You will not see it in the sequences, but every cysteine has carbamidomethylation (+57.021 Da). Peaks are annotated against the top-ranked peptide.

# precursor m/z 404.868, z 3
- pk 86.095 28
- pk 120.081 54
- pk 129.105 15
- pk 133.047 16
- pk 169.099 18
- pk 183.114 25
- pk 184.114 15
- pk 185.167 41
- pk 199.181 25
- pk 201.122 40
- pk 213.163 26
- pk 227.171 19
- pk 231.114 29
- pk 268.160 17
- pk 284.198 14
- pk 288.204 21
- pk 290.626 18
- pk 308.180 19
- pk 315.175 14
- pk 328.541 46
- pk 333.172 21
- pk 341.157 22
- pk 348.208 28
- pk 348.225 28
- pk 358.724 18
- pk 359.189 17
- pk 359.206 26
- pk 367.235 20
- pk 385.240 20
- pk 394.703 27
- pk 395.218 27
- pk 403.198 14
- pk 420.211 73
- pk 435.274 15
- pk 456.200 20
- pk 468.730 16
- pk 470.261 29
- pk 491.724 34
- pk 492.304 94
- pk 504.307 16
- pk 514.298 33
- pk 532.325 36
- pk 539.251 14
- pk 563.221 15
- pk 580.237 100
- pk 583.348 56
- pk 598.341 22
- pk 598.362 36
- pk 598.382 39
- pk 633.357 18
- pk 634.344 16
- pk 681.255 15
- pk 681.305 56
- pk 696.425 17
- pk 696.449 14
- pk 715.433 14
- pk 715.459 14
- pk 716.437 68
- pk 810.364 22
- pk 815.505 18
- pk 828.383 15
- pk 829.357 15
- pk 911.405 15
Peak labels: 86.10 is imm L/I, 120.08 is imm F, 185.17 is a(2), 213.16 is b(2), 284.20 is b(3), 290.63 is y(5)²⁺, 333.17 is y(3), 367.24 is b(4)-H2O, 385.24 is b(4), 420.21 is y(4), 456.20 is y(8)-H2O²⁺, 491.72 is y(9)-H2O²⁺, 514.30 is b(5)-H2O, 563.22 is y(5)-NH3, 580.24 is y(5), 633.36 is b(6), 911.41 is y(8)-H2O
Assignment: VIATFTCSGEK (0.99)
PTMs: only the fixed ones | Molecular formula: C52H85N13O18S | Bond coverage: 6 of 10 | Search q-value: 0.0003 | Taxon: Homo sapiens | Observed mass: 1211.582 Da

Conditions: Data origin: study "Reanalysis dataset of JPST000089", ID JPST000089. The sample analysed here came from Homo sapiens. Recorded for this sample: strain: TIG-120; material: dermal fibroblast cells. enzyme=trypsin. Spectrometer: TripleTOF 5600.